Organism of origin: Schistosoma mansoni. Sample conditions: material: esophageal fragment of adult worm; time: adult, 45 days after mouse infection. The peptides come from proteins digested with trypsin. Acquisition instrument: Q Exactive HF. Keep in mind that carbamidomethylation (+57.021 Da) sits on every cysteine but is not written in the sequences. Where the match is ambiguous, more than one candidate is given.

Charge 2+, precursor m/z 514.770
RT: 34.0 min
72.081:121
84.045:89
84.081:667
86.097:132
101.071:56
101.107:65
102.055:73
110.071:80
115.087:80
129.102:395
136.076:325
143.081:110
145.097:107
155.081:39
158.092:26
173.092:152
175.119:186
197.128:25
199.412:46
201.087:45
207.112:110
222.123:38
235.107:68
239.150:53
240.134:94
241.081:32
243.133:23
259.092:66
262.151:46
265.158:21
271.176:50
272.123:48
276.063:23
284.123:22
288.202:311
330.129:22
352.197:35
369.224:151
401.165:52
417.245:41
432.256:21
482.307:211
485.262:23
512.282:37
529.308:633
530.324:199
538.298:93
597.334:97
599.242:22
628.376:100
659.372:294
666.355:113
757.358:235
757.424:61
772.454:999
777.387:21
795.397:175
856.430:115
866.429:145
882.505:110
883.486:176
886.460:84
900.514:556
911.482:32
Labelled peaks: 175.12 y1+ +R; 262.15 y2+ +S; 432.26 y4+ +GI; 529.31 y5+ +P; 265.16 y5++; 628.38 y6+ +V; 757.42 y7+ +E; 886.46 y8+ +E; 143.08 b2+ +AA; 272.12 b3+ +E; 401.17 b4+ +E; 158.09 y1-NH3+; 512.28 y5-NH3+; 115.09 a2+; 330.13 int. AEE; 72.08 Imm-V; 84.05 Imm-E-H2O; 86.10 Imm-L/I; 102.06 Imm-E
Top hit: AAEEVPGISR (99%)
Modifications: none | Chemical formula: C43H73N13O16 | Cleavages seen: 7 of 9 | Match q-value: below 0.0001 | Stretches of unproven order: G7-I8
Probable co-eluting peptide: TAVCDIPPR (2+, m/z 514.76): 173.09 b2+; 369.22 y3+; 482.31 y4+; 597.33 y5+; 757.36 b7+; 856.43 y7+